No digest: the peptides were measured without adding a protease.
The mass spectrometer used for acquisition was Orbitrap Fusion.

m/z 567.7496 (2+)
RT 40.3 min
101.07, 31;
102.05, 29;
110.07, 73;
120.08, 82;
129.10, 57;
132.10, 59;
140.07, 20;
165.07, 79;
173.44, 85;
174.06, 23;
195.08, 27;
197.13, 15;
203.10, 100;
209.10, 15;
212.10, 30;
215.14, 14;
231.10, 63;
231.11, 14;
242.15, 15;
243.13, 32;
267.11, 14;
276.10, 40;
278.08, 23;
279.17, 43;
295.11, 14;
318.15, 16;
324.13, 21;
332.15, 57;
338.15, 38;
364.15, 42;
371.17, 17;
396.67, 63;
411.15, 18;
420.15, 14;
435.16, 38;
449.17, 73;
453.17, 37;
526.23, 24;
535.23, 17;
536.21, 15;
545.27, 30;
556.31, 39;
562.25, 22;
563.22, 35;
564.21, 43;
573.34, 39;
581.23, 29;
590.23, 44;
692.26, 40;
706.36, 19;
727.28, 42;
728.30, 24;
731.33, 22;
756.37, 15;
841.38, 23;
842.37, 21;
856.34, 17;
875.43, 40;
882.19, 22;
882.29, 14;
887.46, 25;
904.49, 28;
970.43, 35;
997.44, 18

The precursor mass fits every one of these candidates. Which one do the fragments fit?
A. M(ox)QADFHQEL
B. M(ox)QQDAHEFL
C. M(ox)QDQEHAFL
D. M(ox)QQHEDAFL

M(ox)QQDAHEFL, choice B.

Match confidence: firm
Peak labels:
immonium Q 101.07
immonium E 102.05
immonium H 110.07
immonium F 120.08
y1 132.10
b2-CH4SO 212.10
b2 276.10
y2 279.17
internal-DAH 324.13
internal-AHE 338.15
b6 2+ 364.15
b7-NH3 2+ 420.15
internal-DAHE 453.17
b5-CH4SO 526.23
y4 545.27
b5 590.23
b6 727.28
y6 731.33
y7-H2O 841.38
y7-NH3 842.37
b7 856.34
y8-NH3 970.43